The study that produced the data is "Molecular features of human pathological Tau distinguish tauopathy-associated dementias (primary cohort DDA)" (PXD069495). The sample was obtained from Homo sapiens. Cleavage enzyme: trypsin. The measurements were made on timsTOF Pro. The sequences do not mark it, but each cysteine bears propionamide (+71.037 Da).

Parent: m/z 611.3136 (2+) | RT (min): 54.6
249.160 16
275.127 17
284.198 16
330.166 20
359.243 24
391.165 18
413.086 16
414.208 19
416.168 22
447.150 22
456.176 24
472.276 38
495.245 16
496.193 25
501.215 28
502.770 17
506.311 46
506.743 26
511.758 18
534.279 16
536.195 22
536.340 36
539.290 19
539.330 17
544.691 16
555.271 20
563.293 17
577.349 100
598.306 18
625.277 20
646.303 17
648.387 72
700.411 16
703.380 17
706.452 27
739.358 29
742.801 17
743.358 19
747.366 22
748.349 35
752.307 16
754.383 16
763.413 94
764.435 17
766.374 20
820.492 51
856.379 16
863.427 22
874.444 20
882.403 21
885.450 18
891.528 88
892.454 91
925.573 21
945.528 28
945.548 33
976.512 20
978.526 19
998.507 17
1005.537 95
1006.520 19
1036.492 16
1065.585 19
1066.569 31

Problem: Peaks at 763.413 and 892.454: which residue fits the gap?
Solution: Peak-to-peak difference 129.041; matches glutamate (E), residue mass 129.043.

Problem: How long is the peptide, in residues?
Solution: 11 residues in total.

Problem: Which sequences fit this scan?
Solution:
#1 SEIEDAAFLAR (confident, 99%)

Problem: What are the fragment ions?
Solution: 359.243 y3, 506.311 y4, 577.349 y5, 648.387 y6, 763.413 y7, 892.454 y8, 1005.537 y9, 330.166 b3, 874.444 y8-H2O

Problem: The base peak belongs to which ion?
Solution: m/z 577.349 is labelled y5, which refers to the last 5 residues (AFLAR), charge 1+.

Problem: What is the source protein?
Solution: Erlin-1 (ERLIN1, O75477), residues 245 to 255; the same sequence is also encoded elsewhere (other genes: 1).

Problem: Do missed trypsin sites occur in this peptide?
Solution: Zero missed sites.

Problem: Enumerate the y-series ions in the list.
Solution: y3, y4, y5, y6, y7, y8 and y9.